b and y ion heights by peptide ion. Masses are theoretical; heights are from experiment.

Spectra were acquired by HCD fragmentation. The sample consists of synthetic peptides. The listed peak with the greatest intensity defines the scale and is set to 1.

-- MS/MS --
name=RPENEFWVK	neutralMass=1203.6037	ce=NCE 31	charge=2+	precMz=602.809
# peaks
147.113	0.54 y1+
246.181	0.33 y2+
254.161	0.08 b2+
313.648	0.03 b5++
383.204	0.04 b3+
387.182	0.02 b6++
432.261	0.10 y3+
480.222	0.15 b7++
497.247	0.04 b4+
524.759	0.01 y8++
529.756	0.03 b8++
579.329	0.06 y4+
626.289	0.43 b5+
773.358	1.00 b6+
822.414	0.03 y6+
951.457	0.01 y7+
959.437	1.00 b7+
1048.510	0.05 y8+
1058.505	0.45 b8+

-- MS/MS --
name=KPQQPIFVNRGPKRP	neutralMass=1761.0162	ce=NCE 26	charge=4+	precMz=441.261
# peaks
116.071	0.01 y1+
226.155	0.02 b2+
241.640	0.02 b4++
290.166	0.04 b5++
308.523	0.01 y8+++
346.708	0.01 b6++
354.214	0.02 b3+
355.725	0.01 y6++
357.545	0.05 y9+++
395.240	0.01 y10+++
412.746	0.04 y7++
420.242	0.01 b7++
427.591	0.07 y11+++
462.280	0.15 y8++
469.777	0.01 b8++
482.272	0.26 b4+
512.963	0.01 y13+++
535.815	1.00 y9++
545.314	0.04 y14+++
554.341	0.01 y5+
579.325	0.03 b5+
592.357	0.06 y10++
640.883	0.09 y11++
692.409	0.03 b6+
704.912	0.01 y12++
839.477	0.01 b7+

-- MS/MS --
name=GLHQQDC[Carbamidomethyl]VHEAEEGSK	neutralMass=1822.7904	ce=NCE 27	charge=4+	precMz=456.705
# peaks
146.087	0.06 y3++
147.113	0.36 y1+
171.113	0.15 b2+
218.619	0.09 b4++
234.145	0.19 y2+
291.166	1.00 y3+
308.172	0.21 b3+
340.162	0.15 b6++
382.501	0.07 y10+++
420.209	0.52 y4+
436.230	0.29 b4+
443.699	0.52 y8++
493.233	0.50 y9++
538.241	0.07 b9++
549.251	0.15 y5+
551.902	0.84 y14+++
573.248	0.89 y10++
589.597	0.08 y15+++
602.762	0.23 b10++
620.289	0.20 y6+
630.762	0.90 y11++
638.280	0.27 b11++
679.316	0.10 b6+
694.791	0.25 y12++
702.802	0.37 b12++
749.331	0.33 y7+
886.390	0.23 y8+

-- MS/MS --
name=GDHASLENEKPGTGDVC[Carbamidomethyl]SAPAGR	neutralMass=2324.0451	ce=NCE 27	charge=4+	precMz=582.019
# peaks
200.619	0.25 y4++
236.137	0.04 y5++
303.178	0.04 y3+
359.669	0.14 y7++
381.152	0.05 b4+
400.230	0.87 y4+
468.184	0.06 b5+
471.267	0.16 y5+
503.559	0.06 b15+++
558.299	0.52 y6+
668.810	0.07 b13++
710.310	0.09 b7+
718.330	0.24 y7+
754.834	1.00 b15++
804.368	0.40 b16++
884.384	0.09 b17++
953.396	0.07 b9+

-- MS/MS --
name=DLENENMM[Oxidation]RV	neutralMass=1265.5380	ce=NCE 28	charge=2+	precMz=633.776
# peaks
118.086	0.02 y1+
229.118	0.78 b2+
274.187	0.28 y2+
358.161	0.20 b3+
421.223	0.33 y3+
455.199	0.03 y7++
472.204	0.05 b4+
519.721	0.04 y8++
552.263	0.30 y4+
601.246	0.15 b5+
666.306	0.55 y5+
795.349	0.42 y6+
909.392	1.00 y7+
1038.434	0.59 y8+

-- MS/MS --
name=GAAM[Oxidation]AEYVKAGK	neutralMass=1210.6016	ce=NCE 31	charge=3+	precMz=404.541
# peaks
129.066	0.99 b2+
147.113	0.63 y1+
200.103	0.31 b3+
204.134	0.32 y2+
275.171	0.65 y3+
333.203	0.23 y6++
397.724	0.19 y7++
403.266	0.60 y4+
433.243	0.62 y8++
502.335	0.44 y5+
506.760	0.88 y9++
542.279	0.49 y10++
665.398	0.85 y6+
794.441	0.54 y7+
865.478	1.00 y8+

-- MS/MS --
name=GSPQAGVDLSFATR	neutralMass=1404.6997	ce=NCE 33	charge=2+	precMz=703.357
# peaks
145.061	0.01 b2+
175.119	0.13 y1+
242.114	0.01 b3+
276.167	0.04 y2+
347.204	0.06 y3+
370.172	0.05 b4+
441.209	0.09 b5+
494.272	0.08 y4+
498.231	0.02 b6+
581.304	0.20 y5+
582.804	0.03 y11++
597.299	0.02 b7+
631.330	0.68 y12++
674.846	0.01 y13++
694.388	0.38 y6+
809.415	0.48 y7+
908.484	0.15 y8+
965.505	0.91 y9+
1036.542	1.00 y10+
1164.601	0.17 y11+
1261.654	0.03 y12+

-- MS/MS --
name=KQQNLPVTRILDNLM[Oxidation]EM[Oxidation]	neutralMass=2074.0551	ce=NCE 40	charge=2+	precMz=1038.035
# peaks
166.053	1.00 y1+
257.161	0.39 b2+
295.096	0.19 y2+
385.219	0.40 b3+
442.131	0.24 y3+
499.262	0.13 b4+
533.312	0.12 b9++
612.346	0.34 b5+
703.909	0.14 b12++
760.931	0.14 b13++
909.515	0.34 b8+
1065.616	0.11 b9+
1406.811	0.18 b12+

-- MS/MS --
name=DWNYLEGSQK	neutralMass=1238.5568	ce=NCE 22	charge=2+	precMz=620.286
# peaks
147.113	0.05 y1+
275.171	0.03 y2+
302.114	0.62 b2+
362.203	0.06 y3+
416.156	0.33 b3+
419.225	0.27 y4+
469.733	0.06 y8++
548.267	0.37 y5+
562.772	0.04 y9++
579.220	0.23 b4+
661.352	0.61 y6+
692.304	0.10 b5+
821.346	0.05 b6+
824.415	0.49 y7+
878.368	0.01 b7+
938.458	1.00 y8+
965.400	0.01 b8+
1093.458	0.01 b9+

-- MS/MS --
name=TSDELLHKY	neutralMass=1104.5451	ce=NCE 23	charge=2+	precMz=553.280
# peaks
182.081	0.35 y1+
189.087	0.68 b2+
304.114	0.22 b3+
310.176	0.62 y2+
401.727	0.05 y6++
433.157	0.29 b4+
447.235	0.64 y3+
459.240	0.57 y7++
462.743	0.63 b8++
502.756	0.68 y8++
546.241	0.28 b5+
560.319	0.47 y4+
659.325	0.15 b6+
673.403	0.33 y5+
796.384	0.34 b7+
802.446	0.33 y6+
917.473	1.00 y7+
1004.505	0.24 y8+

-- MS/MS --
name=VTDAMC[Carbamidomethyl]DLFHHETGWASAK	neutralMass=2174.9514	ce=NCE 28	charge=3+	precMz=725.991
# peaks
147.113	0.04 y1+
201.123	0.30 b2+
218.150	0.04 y2+
305.182	0.07 y3+
316.150	0.12 b3+
376.219	0.04 y4+
387.187	0.08 b4+
493.738	0.02 y9++
518.228	0.01 b5+
562.268	0.07 y10++
619.320	0.02 y6+
635.802	0.05 y11++
692.344	0.09 y12++
749.857	0.14 y13++
829.873	0.46 y14++
849.410	0.07 y8+
895.393	0.50 y15++
906.370	0.02 b8+
930.911	0.40 y16++
979.912	0.08 b17++
986.469	0.11 y9+
988.425	1.00 y17++
1038.949	0.47 y18++
1123.528	0.07 y10+
1270.596	0.02 y11+

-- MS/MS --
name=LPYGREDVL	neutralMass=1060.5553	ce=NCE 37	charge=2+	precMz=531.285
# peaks
132.102	0.17 y1+
211.144	0.05 b2+
474.743	0.17 y8++
475.240	0.08 y4+
631.341	0.02 y5+
688.362	0.38 y6+
831.400	0.14 b7+
851.426	1.00 y7+
930.468	0.03 b8+
948.479	0.39 y8+